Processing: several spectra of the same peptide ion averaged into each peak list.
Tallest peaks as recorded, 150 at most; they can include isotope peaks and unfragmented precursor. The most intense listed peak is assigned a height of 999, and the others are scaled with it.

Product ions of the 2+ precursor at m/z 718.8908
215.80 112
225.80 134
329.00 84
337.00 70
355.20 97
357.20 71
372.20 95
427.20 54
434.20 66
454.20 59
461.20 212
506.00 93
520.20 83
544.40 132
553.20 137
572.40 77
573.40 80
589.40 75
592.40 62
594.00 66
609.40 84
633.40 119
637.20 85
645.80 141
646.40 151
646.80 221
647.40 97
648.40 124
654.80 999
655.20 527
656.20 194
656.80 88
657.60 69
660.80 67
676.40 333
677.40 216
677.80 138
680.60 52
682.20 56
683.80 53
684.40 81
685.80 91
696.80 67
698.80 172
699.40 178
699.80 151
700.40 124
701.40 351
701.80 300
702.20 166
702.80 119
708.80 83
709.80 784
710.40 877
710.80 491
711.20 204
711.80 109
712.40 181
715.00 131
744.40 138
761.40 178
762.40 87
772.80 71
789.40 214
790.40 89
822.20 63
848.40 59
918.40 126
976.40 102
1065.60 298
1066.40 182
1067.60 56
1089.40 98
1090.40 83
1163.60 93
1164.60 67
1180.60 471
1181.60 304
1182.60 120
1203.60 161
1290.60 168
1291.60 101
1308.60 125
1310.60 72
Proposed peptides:
1. KKDFEISQLNSK (prob. 99%)
Modified residues: none; Elemental formula: C63H105N17O21; Intensity explained: 41%
What each peak is:
461.20 y4
589.40 y5
676.40 y6
789.40 y7
918.40 y8
1065.60 y9
1180.60 y10
1308.60 y11
654.80 y11++
372.20 b3
648.40 b5
761.40 b6
848.40 b7
976.40 b8
1203.60 b10
1290.60 b11
572.40 y5-NH3
355.20 b3-NH3
744.40 b6-NH3
645.80 b11++ or y11-H2O++
709.80 parent-H2O++
762.40 b6 M+1
790.40 y7 M+1
1066.40 y9 M+1
1181.60 y10 M+1

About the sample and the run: The sample under study is from Danio rerio. Fragmentation technique: CID. Low-resolution MS/MS; allow 0.5 m/z on fragment masses.